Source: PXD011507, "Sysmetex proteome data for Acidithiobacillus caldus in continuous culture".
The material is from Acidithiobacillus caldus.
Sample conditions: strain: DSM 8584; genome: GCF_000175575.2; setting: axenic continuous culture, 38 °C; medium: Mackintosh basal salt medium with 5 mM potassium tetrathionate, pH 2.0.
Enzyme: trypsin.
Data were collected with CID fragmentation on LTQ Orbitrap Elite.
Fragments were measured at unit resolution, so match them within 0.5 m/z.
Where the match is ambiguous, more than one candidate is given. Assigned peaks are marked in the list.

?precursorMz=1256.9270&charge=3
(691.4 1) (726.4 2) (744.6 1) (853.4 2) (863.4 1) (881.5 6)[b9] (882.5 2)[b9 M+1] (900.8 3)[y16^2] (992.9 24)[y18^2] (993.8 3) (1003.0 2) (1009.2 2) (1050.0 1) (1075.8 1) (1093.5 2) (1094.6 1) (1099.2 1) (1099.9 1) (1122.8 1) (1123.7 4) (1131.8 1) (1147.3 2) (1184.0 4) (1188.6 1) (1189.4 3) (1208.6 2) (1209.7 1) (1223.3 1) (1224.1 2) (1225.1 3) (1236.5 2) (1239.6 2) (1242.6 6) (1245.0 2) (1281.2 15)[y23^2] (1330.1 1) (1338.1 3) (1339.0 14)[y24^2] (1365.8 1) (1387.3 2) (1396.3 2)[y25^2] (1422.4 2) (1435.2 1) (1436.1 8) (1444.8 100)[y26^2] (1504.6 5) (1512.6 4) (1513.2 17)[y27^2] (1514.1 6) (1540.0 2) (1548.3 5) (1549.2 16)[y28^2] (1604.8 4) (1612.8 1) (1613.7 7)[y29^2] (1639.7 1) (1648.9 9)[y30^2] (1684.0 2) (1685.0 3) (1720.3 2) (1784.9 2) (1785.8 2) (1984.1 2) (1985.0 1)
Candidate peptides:
1) TTQAAAEAHPDDLAN(deam)YDAILFGTPTRFGNMSGQMR (likely)